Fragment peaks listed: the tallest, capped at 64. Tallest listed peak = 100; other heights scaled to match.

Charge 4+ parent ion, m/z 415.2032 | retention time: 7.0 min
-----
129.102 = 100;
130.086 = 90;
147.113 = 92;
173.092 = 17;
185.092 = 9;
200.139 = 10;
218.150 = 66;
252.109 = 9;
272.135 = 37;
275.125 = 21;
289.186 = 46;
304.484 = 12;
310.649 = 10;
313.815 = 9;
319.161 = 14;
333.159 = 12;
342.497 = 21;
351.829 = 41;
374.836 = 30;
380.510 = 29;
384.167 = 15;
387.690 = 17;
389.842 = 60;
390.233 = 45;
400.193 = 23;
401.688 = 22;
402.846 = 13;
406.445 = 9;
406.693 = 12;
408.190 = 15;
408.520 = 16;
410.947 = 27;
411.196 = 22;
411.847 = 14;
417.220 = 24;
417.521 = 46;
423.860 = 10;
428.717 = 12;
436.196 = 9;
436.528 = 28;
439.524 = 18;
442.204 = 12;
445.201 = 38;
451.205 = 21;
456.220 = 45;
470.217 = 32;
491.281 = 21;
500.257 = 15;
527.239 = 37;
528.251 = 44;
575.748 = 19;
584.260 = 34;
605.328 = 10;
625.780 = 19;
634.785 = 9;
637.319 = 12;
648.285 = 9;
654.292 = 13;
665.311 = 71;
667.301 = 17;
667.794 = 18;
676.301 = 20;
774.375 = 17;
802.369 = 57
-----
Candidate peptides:
- RDQQHHHNNTTAAK - firm
Chemical formula: C66H104N28O23; Precursor error: +0.5 ppm; Matched intensity: 69%; Protein: Ankyrin repeat domain-containing protein 17 isoform X1 (LOC113496677, A0A7E5VUF2); Organism: Trichoplusia ni
What each peak is:
* 147.113 = y1+
* 218.150 = y2+
* 289.186 = y3+
* 390.233 = y4+
* 491.281 = y5+
* 605.328 = y6+
* 428.717 = y8++
* 272.135 = b2+
* 400.193 = b3+
* 528.251 = b4+
* 665.311 = b5+
* 333.159 = b5++
* 802.369 = b6+
* 401.688 = b6++
* 470.217 = b7++
* 313.815 = b7+++
* 527.239 = b8++
* 351.829 = b8+++
* 584.260 = b9++
* 389.842 = b9+++
* 634.785 = b10++
* 129.102 = y1-H2O+
* 130.086 = y1-NH3+
* 200.139 = y2-H2O+
* 648.285 = b5-NH3+
* 575.748 = b9-NH3++
* 625.780 = b10-H2O++
* 676.301 = b11-H2O++
* 500.257 = a4+
* 637.319 = a5+
* 774.375 = a6+
* 410.947 = parent-NH3++++
* 173.092 = TA internal
* 252.109 = HN internal
* 275.125 = HH internal
* 411.196 = parent-NH3++++ M+1

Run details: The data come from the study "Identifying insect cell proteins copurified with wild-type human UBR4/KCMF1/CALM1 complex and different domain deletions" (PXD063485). Sample source (organism): Trichoplusia ni. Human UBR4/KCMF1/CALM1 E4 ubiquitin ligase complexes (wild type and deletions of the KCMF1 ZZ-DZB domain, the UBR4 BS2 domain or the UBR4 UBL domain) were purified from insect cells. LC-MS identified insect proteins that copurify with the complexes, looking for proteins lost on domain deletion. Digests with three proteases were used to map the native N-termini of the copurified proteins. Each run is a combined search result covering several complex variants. Protein digestion was performed with trypsin. Data were collected with HCD fragmentation on Orbitrap Exploris 480.